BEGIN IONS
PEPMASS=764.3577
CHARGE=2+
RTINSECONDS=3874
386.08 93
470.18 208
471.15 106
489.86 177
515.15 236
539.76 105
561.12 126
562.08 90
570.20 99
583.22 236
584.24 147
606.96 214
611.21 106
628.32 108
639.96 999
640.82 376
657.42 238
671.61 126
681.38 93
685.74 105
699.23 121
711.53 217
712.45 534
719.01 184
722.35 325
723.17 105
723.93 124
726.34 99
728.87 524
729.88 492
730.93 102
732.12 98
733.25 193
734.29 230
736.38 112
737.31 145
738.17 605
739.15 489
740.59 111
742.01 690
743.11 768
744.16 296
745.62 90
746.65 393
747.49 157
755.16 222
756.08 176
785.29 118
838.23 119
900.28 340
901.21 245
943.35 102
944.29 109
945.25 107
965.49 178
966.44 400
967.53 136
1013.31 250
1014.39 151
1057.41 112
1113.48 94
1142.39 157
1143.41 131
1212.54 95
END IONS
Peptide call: (+57.02)-TGGLEIDSDFGGFR [low]
Peaks accounted for: y5 = 583.22, y7 = 785.29, y8 = 900.28, y9 = 1013.31, y10 = 1142.39, b4 = 386.08, b5 = 515.15, b6 or y11^2 = 628.32, prec-H2O^2 = 755.16, y8 M+1 = 901.21, y9 M+1 = 1014.39, y10 M+1 = 1143.41

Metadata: Sample conditions: material: liver. The peptides result from digestion with trypsin. For these spectra the fragmentation method was CID. Low-resolution MS/MS; allow 0.5 m/z on fragment masses.